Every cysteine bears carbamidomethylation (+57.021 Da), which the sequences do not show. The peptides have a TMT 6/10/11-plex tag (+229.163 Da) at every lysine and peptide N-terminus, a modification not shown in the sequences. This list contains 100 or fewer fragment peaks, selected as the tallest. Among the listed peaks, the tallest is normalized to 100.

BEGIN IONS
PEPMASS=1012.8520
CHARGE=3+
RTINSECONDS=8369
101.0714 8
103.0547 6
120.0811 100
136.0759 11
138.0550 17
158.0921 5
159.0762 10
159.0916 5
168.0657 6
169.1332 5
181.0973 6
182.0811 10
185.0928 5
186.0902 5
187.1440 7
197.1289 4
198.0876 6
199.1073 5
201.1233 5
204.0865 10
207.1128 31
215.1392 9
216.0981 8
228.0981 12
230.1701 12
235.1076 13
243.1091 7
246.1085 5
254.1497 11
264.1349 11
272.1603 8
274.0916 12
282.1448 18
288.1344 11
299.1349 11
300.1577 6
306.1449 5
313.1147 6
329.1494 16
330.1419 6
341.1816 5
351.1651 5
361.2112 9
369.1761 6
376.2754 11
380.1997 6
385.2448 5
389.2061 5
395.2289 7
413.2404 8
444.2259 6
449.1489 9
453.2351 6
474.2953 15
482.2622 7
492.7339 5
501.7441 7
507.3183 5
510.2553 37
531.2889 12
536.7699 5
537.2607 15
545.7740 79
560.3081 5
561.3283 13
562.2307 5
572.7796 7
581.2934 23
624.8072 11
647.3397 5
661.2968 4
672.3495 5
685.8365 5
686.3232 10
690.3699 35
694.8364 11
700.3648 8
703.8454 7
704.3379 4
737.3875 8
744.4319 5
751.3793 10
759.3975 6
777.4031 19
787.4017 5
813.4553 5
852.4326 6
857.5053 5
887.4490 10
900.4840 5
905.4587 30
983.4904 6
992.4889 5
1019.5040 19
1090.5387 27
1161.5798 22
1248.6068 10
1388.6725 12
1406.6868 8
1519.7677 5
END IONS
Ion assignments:
| m/z | ion |
|---|---|
| 182.0811 | y1 +Y |
| 329.1494 | y2 +F |
| 361.2112 | b1 +M |
| 474.2953 | b2 +L |
| 561.3283 | b3 +S |
| 690.3699 | b4 +E |
| 777.4031 | b5 +S |
| 905.4587 | b6 +Q |
| 1019.5040 | b7 +N |
| 1090.5387 | b8 +A |
| 1161.5798 | b9 +A |
| 1248.6068 | b10 +S |
| 1406.6868 | b12 +GT |
| 1519.7677 | b13 +I |
| 759.3975 | b5-H2O |
| 887.4490 | b6-H2O |
| 1388.6725 | b12-H2O |
| 198.0876 | int(ASG-H2O) |
| 216.0981 | int(ASG) |
| 228.0981 | int(SGT-H2O) |
| 246.1085 | int(SGT) |
| 254.1497 | int(GTI-H2O) |
| 272.1603 | int(GTI) |
| 282.1448 | int(PTT-H2O) |
| 288.1344 | int(FGT-H2O) |
| 300.1577 | int(PTT) |
| 306.1449 | int(FGT) |
| 330.1419 | int(SQN) |
| 385.2448 | int(GTIL) |
| 413.2404 | int(PTTL) |
| 560.3081 | int(PTTLF) |
| 101.0714 | imm(Q) |
| 120.0811 | imm(F) |
| 136.0759 | imm(Y) |
| 230.1701 | whole tag |
Putative peptide: MLSESQNAASGTILSPTTLFGTLASFY
Probability: 99%
Molecular formula: C133[13C]4H215N30[15N]O44S
Mass error: -0.7 ppm
Explained intensity: 46%
Backbone bonds with an ion: 14 of 26
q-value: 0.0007
Observed mass: 3035.534 Da
Cleavage: one end was not made by the enzyme

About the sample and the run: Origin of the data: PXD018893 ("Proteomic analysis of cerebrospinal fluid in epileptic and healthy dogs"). The specimen is from Canis lupus familiaris. Cerebrospinal fluid proteomes of healthy dogs, dogs with idiopathic epilepsy with or without antiepileptic medication, and dogs with seizures due to structural brain abnormalities were compared. Individual samples were TMT-labelled and multiplexed with a pooled internal standard. The sample: material: cerebrospinal fluid. Cleavage enzyme: trypsin. Measured on Q Exactive Plus.